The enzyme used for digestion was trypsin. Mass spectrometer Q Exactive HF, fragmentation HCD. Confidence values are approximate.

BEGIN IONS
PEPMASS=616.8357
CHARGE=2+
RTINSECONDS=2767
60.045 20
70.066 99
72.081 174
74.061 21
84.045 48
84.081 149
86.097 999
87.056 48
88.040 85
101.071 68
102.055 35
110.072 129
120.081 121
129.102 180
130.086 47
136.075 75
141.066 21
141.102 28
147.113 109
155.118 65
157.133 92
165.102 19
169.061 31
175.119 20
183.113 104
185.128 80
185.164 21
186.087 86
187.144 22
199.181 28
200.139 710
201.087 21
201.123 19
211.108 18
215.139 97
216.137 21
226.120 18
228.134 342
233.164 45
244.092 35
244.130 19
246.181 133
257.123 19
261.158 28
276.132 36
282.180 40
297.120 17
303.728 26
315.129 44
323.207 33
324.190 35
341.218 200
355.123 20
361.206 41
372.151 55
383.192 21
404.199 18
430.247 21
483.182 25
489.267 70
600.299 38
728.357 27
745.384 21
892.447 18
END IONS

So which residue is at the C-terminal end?
K (lysine).

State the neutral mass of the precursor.
1231.657 Da; that is (m/z − 1.00728) times 2.

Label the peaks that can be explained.
72.081 → imm. V
84.045 → imm. Q-NH3
84.081 → imm. K-NH3
86.097 → imm. L/I
87.056 → a1
88.040 → imm. D
101.071 → imm. Q
120.081 → imm. F
129.102 → y1-H2O
130.086 → y1-NH3
147.113 → y1
186.087 → int(QG)
200.139 → a2
211.108 → b2-NH3
228.134 → b2
233.164 → int(LF-CO)
244.092 → int(GAD)
246.181 → y2
257.123 → int(QQ)
261.158 → int(LF)
276.132 → int(FQ)
323.207 → b3-H2O
324.190 → b3-NH3
341.218 → b3
361.206 → y3
372.151 → int(QGAD)
489.267 → y5
600.299 → y6-NH3
728.357 → y7-NH3
745.384 → y7
892.447 → y8

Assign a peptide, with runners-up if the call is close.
{"NLLFQQGADVK": "near certain, 99%"}

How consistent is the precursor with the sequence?
theoretical_mz=616.8353; error=+0.6 ppm.

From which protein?
mRNA degradation ribonuclease J1/J2 (RnjA) (R53137_KAKDMLNK_00523, A0ABN9YNI2), residues 348 to 358 (other genes whose proteins hold it: 1).

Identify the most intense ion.
The identity of the m/z 86.097 peak is imm. L/I: the immonium ion of leucine or isoleucine.